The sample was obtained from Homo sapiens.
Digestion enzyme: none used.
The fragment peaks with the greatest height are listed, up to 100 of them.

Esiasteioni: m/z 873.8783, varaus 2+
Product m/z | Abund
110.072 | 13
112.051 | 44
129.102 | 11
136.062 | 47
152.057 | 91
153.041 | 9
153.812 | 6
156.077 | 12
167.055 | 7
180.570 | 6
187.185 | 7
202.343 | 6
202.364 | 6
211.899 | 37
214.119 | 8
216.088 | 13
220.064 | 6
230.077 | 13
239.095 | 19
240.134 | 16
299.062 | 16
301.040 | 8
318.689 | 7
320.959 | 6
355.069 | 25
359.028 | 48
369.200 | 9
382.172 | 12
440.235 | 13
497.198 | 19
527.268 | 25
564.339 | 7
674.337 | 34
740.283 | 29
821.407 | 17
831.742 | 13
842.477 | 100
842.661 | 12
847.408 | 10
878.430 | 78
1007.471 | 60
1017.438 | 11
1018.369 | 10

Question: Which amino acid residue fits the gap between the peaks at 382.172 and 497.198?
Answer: Measured gap 115.026 versus residue mass 115.027: a match to aspartate (D).

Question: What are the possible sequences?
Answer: (pyro)-QGVNDNEEGFFSARGH
ID confidence: high, 99%

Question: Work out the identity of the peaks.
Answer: 156.077 y(1), 369.200 y(3), 440.235 y(4), 527.268 y(5), 674.337 y(6), 821.407 y(7), 878.430 y(8), 1007.471 y(9), 382.172 b(4), 497.198 b(5), 740.283 b(7), 240.134 a(3), 110.072 immonium H

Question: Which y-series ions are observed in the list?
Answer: y1, y3, y4, y5, y6, y7, y8 and y9.